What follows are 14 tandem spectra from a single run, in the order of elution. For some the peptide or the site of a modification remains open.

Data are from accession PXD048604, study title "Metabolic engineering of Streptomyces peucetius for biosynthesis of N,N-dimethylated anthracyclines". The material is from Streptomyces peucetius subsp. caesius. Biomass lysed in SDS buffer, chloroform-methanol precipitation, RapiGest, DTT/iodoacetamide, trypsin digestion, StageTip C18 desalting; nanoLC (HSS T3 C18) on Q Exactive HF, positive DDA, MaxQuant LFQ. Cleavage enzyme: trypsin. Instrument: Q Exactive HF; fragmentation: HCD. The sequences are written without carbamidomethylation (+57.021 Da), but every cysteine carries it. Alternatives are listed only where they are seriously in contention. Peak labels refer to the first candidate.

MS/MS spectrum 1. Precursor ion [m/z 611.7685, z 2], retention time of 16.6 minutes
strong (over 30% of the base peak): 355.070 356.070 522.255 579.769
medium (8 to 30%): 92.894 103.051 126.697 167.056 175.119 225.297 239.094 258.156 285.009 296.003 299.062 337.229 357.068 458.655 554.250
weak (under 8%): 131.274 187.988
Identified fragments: none made
First choice: none found

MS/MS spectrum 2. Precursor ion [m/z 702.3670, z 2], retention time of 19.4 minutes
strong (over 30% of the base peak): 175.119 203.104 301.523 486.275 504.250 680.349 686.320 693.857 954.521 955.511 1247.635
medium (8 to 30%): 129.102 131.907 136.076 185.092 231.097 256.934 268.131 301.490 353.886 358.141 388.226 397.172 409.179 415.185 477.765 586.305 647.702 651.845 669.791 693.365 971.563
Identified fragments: none made
First choice: unknown

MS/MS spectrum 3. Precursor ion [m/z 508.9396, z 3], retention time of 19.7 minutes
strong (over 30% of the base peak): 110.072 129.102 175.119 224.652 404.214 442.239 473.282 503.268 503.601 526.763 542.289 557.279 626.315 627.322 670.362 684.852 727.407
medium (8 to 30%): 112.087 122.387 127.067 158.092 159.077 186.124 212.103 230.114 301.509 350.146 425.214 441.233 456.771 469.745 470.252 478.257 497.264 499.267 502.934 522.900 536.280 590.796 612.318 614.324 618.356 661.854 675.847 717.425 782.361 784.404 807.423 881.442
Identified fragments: none made
First choice: no reliable match

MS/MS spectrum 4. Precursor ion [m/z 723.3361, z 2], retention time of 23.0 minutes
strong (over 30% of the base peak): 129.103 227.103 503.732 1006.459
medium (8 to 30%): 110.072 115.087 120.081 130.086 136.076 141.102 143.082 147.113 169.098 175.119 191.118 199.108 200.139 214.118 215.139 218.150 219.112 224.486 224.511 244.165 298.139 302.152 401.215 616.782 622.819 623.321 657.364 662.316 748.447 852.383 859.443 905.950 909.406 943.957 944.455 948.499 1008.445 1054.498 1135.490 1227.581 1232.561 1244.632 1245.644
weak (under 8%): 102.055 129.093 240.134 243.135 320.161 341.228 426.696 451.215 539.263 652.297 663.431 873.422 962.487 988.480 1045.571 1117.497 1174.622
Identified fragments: 539.263 -> y5, 852.383 -> y8 +PTD, 426.696 -> y8++, 909.406 -> y9 +G, 1006.459 -> y10 +P, 503.732 -> y10++, 1135.490 -> y11 +E, 1232.561 -> y12 +P, 616.782 -> y12++, 652.297 -> y13++ +A, 143.082 -> b2 +AA, 214.118 -> b3 +A, 1117.497 -> y11-H2O, 115.087 -> a2, 240.134 -> int(AAP), 298.139 -> int(APE), 102.055 -> immonium E, 136.076 -> immonium Y
First choice: AAAPEPGPTDRGGYS, 90%

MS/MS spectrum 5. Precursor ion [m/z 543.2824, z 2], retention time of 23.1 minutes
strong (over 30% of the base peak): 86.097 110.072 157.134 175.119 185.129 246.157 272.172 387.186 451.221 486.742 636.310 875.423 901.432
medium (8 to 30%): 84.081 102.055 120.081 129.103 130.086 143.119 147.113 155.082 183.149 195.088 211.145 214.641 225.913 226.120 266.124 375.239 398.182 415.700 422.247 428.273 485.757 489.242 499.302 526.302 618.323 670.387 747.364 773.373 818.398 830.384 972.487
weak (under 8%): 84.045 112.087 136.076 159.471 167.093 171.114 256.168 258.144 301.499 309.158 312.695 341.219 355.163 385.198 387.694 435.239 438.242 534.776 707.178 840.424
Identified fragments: 175.119 -> y1 +R, 246.157 -> y2 +A, 489.242 -> y4 +NE, 636.310 -> y5 +F, 773.373 -> y6 +H, 387.186 -> y6++, 830.384 -> y7 +G, 415.700 -> y7++, 901.432 -> y8 +A, 451.221 -> y8++, 185.129 -> b2 +AL, 256.168 -> b3 +A, 157.134 -> a2, 167.093 -> int(GH-CO), 195.088 -> int(GH), 266.124 -> int(AGH), 84.045 -> immonium E-H2O, 86.097 -> immonium L/I, 102.055 -> immonium E, 110.072 -> immonium H, 112.087 -> immonium R-NH3, 120.081 -> immonium F
First choice: ALAGHFNEAR, 80%

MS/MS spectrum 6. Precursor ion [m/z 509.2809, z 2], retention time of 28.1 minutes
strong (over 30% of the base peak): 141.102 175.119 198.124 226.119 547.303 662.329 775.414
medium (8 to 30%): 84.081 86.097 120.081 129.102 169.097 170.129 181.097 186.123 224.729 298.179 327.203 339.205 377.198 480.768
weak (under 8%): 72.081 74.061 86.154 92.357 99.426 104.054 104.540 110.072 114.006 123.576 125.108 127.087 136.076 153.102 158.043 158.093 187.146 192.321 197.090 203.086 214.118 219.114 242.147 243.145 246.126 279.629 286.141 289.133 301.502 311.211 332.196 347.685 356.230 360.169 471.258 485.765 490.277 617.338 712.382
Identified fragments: 175.119 -> y1 +R, 662.329 -> y5, 775.414 -> y6 +I, 480.768 -> y8++ +KG, 186.123 -> b2 +GK, 243.145 -> b3 +G, 356.230 -> b4 +I, 158.093 -> y1-NH3, 169.097 -> b2-NH3, 226.119 -> b3-NH3, 339.205 -> b4-NH3, 74.061 -> immonium T, 84.081 -> immonium K-NH3, 86.097 -> immonium L/I
First choice: GKGITAEWR, 45%

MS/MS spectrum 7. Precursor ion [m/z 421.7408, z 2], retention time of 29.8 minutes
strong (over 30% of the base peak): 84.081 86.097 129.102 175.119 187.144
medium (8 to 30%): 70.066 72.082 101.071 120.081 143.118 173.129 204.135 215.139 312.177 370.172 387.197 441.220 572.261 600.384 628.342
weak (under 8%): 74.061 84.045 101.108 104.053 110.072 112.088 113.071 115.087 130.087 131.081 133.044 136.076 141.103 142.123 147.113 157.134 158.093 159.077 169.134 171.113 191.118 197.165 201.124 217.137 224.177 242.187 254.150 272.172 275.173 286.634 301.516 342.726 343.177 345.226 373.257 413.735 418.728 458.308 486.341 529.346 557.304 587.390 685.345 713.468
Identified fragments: 175.119 -> y1 +R, 387.197 -> y3 +PD, 557.304 -> y5 +GI, 628.342 -> y6 +A, 215.139 -> b2 +TI, 158.093 -> y1-NH3, 370.172 -> y3-NH3, 74.061 -> a1, 187.144 -> a2, 143.118 -> int(GI-CO), 171.113 -> int(GI), 70.066 -> immonium P, 86.097 -> immonium L/I, 112.088 -> immonium R-NH3
First choice: TIAGIPDR, 45%

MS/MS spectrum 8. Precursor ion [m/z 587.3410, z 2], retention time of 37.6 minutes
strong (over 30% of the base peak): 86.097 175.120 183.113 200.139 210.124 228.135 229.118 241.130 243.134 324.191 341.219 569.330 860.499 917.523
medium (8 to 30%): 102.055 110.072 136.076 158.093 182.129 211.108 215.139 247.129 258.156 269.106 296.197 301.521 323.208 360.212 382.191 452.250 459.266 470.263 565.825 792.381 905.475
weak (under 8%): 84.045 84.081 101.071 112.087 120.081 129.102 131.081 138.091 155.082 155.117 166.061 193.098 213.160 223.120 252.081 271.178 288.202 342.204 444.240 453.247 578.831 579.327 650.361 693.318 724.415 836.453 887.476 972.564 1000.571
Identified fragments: none made
First choice: not identified

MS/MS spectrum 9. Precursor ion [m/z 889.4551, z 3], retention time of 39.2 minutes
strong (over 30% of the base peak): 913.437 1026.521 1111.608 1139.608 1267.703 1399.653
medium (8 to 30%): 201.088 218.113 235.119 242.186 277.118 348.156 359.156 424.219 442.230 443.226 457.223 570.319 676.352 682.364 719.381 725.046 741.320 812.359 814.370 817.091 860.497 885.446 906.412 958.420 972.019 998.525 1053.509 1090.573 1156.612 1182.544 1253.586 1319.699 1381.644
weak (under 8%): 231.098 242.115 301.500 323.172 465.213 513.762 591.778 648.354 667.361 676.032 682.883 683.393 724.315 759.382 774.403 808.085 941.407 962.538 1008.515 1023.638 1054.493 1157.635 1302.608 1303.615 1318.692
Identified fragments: none made
First choice: no peptide assigned

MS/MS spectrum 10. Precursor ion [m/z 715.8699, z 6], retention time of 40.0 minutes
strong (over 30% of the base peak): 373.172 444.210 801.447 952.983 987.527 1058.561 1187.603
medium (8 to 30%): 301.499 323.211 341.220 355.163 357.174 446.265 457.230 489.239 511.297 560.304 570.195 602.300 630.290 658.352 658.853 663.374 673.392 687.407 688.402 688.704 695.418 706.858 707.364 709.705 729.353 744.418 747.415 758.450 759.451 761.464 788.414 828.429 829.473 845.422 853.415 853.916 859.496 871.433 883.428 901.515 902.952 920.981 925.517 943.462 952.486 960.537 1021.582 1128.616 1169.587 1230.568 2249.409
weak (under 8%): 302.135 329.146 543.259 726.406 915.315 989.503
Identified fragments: none made
First choice: not identified

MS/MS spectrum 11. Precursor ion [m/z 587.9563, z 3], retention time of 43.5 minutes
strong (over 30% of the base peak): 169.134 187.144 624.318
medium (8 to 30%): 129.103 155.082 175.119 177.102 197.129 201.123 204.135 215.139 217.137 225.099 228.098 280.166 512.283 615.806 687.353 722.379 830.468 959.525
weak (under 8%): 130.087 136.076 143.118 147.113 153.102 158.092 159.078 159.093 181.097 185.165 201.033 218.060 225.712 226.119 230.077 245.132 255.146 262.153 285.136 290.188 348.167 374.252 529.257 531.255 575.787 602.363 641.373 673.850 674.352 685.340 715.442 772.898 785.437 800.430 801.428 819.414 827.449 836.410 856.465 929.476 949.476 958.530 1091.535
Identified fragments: 175.119 -> y1 +R, 181.097 -> y3++ +GE, 673.850 -> y12++, 722.379 -> y13++ +P, 772.898 -> y14++ +T, 218.060 -> b2 +GC, 158.092 -> y1-NH3, 159.093 -> immonium W, 674.352 -> y12++ isotope
First choice: GCTPAPGAWTVFRGER, 85%

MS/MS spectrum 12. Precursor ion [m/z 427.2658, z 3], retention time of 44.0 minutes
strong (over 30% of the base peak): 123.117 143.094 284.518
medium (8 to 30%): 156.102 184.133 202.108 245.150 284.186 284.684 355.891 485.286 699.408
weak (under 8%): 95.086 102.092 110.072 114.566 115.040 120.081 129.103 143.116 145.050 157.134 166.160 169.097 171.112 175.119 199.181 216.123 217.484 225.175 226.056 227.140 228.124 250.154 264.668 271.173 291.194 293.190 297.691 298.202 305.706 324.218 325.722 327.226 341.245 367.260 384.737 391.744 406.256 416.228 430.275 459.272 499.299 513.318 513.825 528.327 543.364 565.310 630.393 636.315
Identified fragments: none made
First choice: unidentified

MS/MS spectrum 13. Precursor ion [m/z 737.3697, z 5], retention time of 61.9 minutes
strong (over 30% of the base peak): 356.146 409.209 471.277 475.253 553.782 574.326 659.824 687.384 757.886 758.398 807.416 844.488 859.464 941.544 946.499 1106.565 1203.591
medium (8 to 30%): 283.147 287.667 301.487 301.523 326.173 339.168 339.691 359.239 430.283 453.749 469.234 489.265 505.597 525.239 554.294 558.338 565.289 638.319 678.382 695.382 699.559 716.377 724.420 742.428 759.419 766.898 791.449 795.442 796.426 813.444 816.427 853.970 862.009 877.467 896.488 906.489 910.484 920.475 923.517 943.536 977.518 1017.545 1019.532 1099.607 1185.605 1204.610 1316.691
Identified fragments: none made
First choice: not identified

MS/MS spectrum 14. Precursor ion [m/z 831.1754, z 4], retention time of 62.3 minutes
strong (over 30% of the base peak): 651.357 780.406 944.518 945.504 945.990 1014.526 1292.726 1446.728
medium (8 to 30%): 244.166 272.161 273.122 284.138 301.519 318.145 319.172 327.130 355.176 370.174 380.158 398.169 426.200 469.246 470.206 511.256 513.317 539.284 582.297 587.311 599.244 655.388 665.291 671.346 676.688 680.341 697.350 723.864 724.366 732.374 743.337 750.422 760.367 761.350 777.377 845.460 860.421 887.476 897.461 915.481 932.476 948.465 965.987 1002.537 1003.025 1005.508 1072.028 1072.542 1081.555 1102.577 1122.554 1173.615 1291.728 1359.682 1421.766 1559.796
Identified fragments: none made
First choice: none found